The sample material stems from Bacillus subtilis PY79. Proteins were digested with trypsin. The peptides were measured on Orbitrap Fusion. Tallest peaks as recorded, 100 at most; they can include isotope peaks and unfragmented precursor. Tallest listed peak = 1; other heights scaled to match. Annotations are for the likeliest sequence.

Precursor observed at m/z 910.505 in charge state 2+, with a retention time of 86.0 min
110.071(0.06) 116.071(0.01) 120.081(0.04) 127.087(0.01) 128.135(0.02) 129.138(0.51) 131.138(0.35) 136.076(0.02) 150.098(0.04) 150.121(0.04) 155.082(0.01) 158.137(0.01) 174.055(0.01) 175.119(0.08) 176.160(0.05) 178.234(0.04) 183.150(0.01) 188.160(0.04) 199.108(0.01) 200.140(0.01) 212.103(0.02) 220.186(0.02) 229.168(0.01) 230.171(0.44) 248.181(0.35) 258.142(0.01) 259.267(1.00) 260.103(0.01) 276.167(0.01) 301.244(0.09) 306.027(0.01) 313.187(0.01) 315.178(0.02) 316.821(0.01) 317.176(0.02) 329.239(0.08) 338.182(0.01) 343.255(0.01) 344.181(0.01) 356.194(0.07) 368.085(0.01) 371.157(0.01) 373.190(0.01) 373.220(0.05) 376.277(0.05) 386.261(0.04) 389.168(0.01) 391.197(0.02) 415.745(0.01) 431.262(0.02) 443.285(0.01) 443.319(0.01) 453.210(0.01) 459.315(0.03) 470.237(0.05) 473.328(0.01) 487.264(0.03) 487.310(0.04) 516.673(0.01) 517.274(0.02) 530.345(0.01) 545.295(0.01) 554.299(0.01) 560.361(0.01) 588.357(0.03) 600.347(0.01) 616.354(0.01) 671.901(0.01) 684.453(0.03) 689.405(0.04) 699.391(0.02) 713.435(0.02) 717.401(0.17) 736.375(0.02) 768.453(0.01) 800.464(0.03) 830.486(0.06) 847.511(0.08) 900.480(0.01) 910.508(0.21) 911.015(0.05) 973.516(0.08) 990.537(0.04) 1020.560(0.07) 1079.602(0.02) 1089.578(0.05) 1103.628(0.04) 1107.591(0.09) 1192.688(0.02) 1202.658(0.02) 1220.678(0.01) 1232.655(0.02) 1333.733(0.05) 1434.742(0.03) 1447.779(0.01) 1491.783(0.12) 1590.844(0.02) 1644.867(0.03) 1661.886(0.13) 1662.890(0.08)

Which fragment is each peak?
y1 +R = 175.12, y2 +T = 276.17, y3 +P = 373.22, y4 +N = 487.26, y5 +I = 600.35, y6 +I = 713.44, y7 +S = 800.46, y8 +W[Trp->Kynurenin] = 990.54, y9 +I = 1103.63, y13 = 1491.78, b1 +[TMT6plex]-V = 329.24, b2 +G = 386.26, b3 +T = 487.31, b4 +T = 588.36, b5 +E = 717.40, b6 +I = 830.49, b7 +W[Trp->Kynurenin] = 1020.56, b8 +S = 1107.59, b9 +I = 1220.68, y3-NH3 = 356.19, y4-NH3 = 470.24, y8-NH3 = 973.52, b5-H2O = 699.39, b8-H2O = 1089.58, b9-H2O = 1202.66, a1 = 301.24, a3 = 459.32, a4 = 560.36, a5 = 689.41, a8 = 1079.60, a9 = 1192.69, precursor++ = 910.51, internal-TEI = 344.18, internal-IW[Trp->Kynurenin]S-H2O = 373.19, internal-GTTE = 389.17, internal-IW[Trp->Kynurenin]S = 391.20, tag ion = 230.17, reporter ion = 128.14, reporter ion = 129.14, reporter ion = 131.14, precursor++ 13C = 911.02

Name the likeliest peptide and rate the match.
[TMT6plex]-VGTTEIW[Trp->Kynurenin]SIINPTR - 90%

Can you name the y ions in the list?
y1, y2, y3, y4, y5, y6, y7, y8, y9 and y13.

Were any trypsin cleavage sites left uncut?
None were missed.